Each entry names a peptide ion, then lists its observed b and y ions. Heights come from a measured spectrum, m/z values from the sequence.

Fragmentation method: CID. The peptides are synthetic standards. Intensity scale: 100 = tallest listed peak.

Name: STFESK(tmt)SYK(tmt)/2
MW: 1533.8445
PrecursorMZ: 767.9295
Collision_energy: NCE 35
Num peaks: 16
376.276 42 y1+
492.318 11 y4++
535.834 42 y5++
539.339 22 y2+
552.230 2 b5+
580.295 6 b8++
600.355 13 y6++
626.371 29 y3+
673.890 65 y7++
724.414 100 y8++
909.488 16 b6+
983.629 2 y4+
996.520 6 b7+
1070.661 6 y5+
1159.583 19 b8+
1346.772 2 y7+

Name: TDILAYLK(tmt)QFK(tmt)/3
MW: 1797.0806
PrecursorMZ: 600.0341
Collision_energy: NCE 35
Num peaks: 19
326.205 2 y3++
330.166 5 b3+
376.276 51 y1+
443.250 6 b4+
504.834 37 y4++
514.287 13 b5+
523.344 33 y2+
561.376 23 y5++
574.350 100 b8++
638.379 45 b9++
642.908 32 y6++
651.403 47 y3+
677.350 12 b6+
678.426 28 y7++
711.913 58 b10++
734.968 8 y8++
790.435 12 b7+
791.510 6 y9++
1147.692 1 b8+

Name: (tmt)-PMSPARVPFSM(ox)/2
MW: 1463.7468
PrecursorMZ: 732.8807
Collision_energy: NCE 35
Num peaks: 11
435.247 38 b6++
458.263 25 b2+
484.781 25 b7++
497.206 38 y4+
545.295 62 b3+
606.842 38 b9++
650.358 100 b10++
869.486 25 b6+
920.466 50 y8+
968.555 38 b7+
1007.498 25 y9+

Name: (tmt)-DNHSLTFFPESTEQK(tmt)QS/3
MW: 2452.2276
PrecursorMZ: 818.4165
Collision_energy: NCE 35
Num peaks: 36
298.653 3 b3++
342.169 6 b4++
345.197 19 b1+
398.711 3 b5++
449.235 9 b6++
459.240 9 b2+
522.769 44 b7++
583.299 6 y8++
591.366 19 y3+
596.299 100 b3+
631.825 75 y9++
644.830 22 b9++
683.331 12 b4+
705.359 34 y10++
709.351 38 b10++
719.425 34 y4+
752.867 22 b11++
778.893 9 y11++
796.415 50 b5+
803.391 41 b12++
848.468 22 y5+
867.912 53 b13++
897.463 6 b6+
929.475 6 y14++
931.942 31 b14++
949.515 16 y6+
998.005 3 y15++
1036.547 16 y7+
1044.531 16 b7+
1055.026 22 y16++
1110.571 19 b15++
1165.590 9 y8+
1191.600 50 b8+
1262.643 88 y9+
1288.652 3 b9+
1409.711 6 y10+

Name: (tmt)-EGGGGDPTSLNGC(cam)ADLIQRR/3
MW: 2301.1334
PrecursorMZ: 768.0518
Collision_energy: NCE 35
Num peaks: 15
343.227 14 y5++
359.213 2 b1+
530.277 1 b4+
544.785 100 y9++
587.299 1 b5+
601.807 6 y10++
685.447 4 y5+
702.326 73 b6+
800.915 76 y14++
900.426 2 b8+
987.458 1 b9+
1064.518 3 b19++
1088.563 3 y9+
1100.542 2 b10+
1214.585 2 b11+

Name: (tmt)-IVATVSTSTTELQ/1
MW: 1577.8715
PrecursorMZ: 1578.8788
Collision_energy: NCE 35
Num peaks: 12
442.323 2 b2+
513.360 10 b3+
614.407 23 b4+
713.476 36 b5+
800.508 23 b6+
866.410 1 y8+
901.556 10 b7+
988.588 15 b8+
1089.635 7 b9+
1190.683 8 b10+
1319.726 85 b11+
1432.810 100 b12+

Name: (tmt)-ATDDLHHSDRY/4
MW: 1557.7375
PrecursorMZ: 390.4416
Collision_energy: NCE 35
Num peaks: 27
182.081 22 y1+
226.438 2 y5+++
227.108 2 y3++
270.624 12 y4++
272.125 5 y6+++
301.207 32 b1+
309.819 100 y7+++
338.182 30 y2+
339.154 18 y5++
340.508 15 b7+++
348.162 62 y8+++
369.519 50 b8+++
402.255 20 b2+
407.683 85 y6++
420.186 8 y10+++
441.730 5 b6++
453.209 12 y3+
459.895 27 b10+++
464.225 40 y7++
510.259 12 b7++
517.282 32 b3+
521.739 70 y8++
540.241 12 y4+
553.775 2 b8++
579.252 35 y9++
632.309 35 b4+
677.300 8 y5+

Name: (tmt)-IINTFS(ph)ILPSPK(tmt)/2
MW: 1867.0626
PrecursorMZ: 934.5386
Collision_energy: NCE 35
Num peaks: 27
343.254 7 b1+
376.276 18 y1+
442.294 1 y6++
456.338 7 b2+
473.328 48 y2+
560.361 3 y3+
570.381 10 b3+
599.328 2 y8++
649.852 2 y9++
657.413 100 y4+
671.429 10 b4+
706.873 1 y10++
763.415 6 y11++
770.497 32 y5+
818.497 19 b5+
883.581 25 y6+
985.496 2 b6+
1050.580 5 y7+
1098.580 2 b7+
1197.648 3 y8+
1211.664 53 b8+
1298.696 8 y9+
1308.717 2 b9+
1395.749 6 b10+
1412.739 4 y10+
1492.801 4 b11+
1525.823 7 y11+

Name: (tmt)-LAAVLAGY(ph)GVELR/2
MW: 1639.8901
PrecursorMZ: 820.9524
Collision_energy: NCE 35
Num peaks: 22
288.203 30 y2+
343.254 41 b1+
414.291 57 b2+
417.246 9 y3+
485.328 83 b3+
516.314 4 y4+
573.336 13 y5+
584.397 100 b4+
697.481 84 b5+
768.518 75 b6+
825.540 7 b7+
873.387 69 y7+
944.424 84 y8+
1057.508 94 y9+
1068.569 19 b8+
1125.591 9 b9+
1156.576 43 y10+
1224.659 17 b10+
1227.613 43 y11+
1298.650 51 y12+
1353.702 51 b11+
1466.786 19 b12+

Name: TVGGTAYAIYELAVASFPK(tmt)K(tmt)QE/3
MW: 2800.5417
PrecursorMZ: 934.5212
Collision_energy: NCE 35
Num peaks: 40
315.166 2 b4+
416.214 2 b5+
487.251 3 b6+
544.347 41 y5++
617.882 33 y6++
633.377 9 y3+
650.314 5 b7+
661.398 52 y7++
696.916 60 y8++
721.352 3 b8+
746.450 32 y9++
781.969 40 y10++
834.436 8 b9+
838.511 33 y11++
903.032 53 y12++
984.564 79 y13++
990.635 4 y4+
997.499 2 b10+
1041.106 65 y14++
1076.625 100 y15++
1085.093 2 b19++
1087.688 11 y5+
1126.542 3 b11+
1158.156 93 y16++
1193.675 46 y17++
1234.756 5 y6+
1239.626 3 b12+
1244.199 4 y18++
1263.722 5 b20++
1272.709 7 y19++
1301.220 89 y20++
1310.663 1 b13+
1321.788 4 y7+
1327.752 1 b21++
1350.754 9 y21++
1392.825 4 y8+
1409.731 2 b14+
1480.768 1 b15+
1567.800 3 b16+
1714.869 3 b17+